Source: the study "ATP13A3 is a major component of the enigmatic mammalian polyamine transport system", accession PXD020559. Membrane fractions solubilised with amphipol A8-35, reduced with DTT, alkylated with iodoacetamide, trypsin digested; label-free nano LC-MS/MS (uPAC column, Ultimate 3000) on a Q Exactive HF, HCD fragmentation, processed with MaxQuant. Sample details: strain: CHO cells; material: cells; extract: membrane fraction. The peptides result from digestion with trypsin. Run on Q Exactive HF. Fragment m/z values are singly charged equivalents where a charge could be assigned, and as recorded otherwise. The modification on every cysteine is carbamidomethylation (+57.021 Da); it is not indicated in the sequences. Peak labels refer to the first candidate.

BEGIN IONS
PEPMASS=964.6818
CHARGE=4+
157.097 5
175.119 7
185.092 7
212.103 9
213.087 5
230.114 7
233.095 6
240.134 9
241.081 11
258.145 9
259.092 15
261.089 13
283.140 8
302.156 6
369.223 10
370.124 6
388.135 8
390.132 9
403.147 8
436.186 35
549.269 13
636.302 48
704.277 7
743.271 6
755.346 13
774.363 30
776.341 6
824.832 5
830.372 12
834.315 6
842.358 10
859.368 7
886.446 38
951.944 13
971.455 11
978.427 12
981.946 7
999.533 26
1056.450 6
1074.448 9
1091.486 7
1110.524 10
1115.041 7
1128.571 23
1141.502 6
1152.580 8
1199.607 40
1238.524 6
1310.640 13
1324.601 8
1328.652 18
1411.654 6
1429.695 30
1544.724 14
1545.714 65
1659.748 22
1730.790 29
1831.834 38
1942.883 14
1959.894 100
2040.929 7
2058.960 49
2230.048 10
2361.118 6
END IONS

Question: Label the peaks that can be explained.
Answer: 436.186 -> y(3) +CEK, 549.269 -> y(4) +I, 636.302 -> y(5) +S, 886.446 -> y(7) +IH, 999.533 -> y(8) +L, 1128.571 -> y(9) +E, 1199.607 -> y(10) +A, 1328.652 -> y(11) +E, 1429.695 -> y(12) +T, 1544.724 -> y(13) +D, 1659.748 -> y(14) +D, 830.372 -> y(14)++, 1730.790 -> y(15) +A, 1831.834 -> y(16) +T, 951.944 -> y(17)++ +A, 1959.894 -> y(18) +G, 2058.960 -> y(19) +V, 1115.041 -> y(21)++ +GL, 258.145 -> b(2) +EK, 776.341 -> b(7), 978.427 -> b(9) +TT, 1238.524 -> b(11) +ME, 755.346 -> y(6)-H2O, 1310.640 -> y(11)-H2O, 1942.883 -> y(18)-NH3, 971.455 -> y(18)-H2O++, 240.134 -> b(2)-H2O, 834.315 -> b(15)-NH3++, 157.097 -> internal VG, 212.103 -> internal GAT-H2O, 230.114 -> internal GAT, 233.095 -> internal TM, 241.081 -> internal EE-H2O, 259.092 -> internal EE, 261.089 -> internal ME, 302.156 -> internal MGL, 370.124 -> internal EEE-H2O, 388.135 -> internal EEE, 390.132 -> internal MEE, 403.147 -> internal TADD

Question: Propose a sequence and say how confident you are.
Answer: EKNTSSETTMEEEMGLVGATADDTEAELIHSICEK (99%)

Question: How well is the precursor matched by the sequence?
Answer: Taking 964.6828 as the calculated m/z, the error equals -1.0 ppm.